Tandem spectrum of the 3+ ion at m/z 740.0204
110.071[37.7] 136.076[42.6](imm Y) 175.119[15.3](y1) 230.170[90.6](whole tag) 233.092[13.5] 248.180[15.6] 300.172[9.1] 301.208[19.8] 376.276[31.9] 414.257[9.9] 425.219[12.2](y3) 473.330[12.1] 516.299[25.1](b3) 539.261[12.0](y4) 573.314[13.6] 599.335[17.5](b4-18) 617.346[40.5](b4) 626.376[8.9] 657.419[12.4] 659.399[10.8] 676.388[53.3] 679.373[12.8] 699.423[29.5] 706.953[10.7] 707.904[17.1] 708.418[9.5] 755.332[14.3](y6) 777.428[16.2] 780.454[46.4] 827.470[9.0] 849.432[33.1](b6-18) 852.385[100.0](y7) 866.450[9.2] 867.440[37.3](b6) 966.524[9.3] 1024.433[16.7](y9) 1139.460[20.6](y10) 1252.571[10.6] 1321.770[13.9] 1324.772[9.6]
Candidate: (tmt)-GTQTYSVLDGDPSENYSR (99%)
Mods: a TMT 6/10/11-plex tag on the N-terminus
Calculated monoisotopic mass: 2217.0389 Da
Share of listed intensity explained: 51%
Cleavages seen: 10 of 17
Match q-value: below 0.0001
Protein's organism: Rattus norvegicus
Precursor neutral mass: 2217.039 Da

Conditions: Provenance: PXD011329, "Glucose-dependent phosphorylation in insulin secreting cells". This one is from Rattus norvegicus. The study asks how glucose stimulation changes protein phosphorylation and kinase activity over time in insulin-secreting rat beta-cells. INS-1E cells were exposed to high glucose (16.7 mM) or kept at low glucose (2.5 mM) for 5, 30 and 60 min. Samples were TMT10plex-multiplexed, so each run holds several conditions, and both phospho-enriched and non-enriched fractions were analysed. Sample details: strain: INS-1E; material: cell lysate; medium: Krebs-Ringer bicarbonate HEPES buffer; multiplexed conditions: high glucose 16.7 mM and low glucose 2.5 mM at 5, 30 and 60 min. Enzymatic digestion was performed using trypsin. Measurements were performed with LTQ Orbitrap Elite as the instrument.